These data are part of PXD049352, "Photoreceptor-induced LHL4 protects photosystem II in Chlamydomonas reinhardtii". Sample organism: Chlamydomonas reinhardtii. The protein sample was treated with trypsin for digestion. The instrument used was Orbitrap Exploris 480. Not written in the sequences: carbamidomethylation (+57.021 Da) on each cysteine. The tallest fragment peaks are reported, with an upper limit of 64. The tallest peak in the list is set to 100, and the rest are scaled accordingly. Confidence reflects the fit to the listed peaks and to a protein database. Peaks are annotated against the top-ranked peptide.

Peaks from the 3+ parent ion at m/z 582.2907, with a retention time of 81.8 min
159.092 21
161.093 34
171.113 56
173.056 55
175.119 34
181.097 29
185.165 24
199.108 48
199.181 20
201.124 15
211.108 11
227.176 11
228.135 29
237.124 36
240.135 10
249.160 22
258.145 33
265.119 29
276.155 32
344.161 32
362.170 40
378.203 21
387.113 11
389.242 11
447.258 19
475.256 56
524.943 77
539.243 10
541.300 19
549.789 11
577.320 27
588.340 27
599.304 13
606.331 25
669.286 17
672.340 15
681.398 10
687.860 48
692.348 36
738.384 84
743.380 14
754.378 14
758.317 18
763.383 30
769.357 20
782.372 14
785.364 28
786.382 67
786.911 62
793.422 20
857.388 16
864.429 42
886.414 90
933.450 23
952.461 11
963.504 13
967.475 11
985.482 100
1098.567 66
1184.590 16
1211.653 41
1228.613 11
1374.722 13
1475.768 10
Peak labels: none
Sequences that fit: not identified
Neutral mass: 1743.850 Da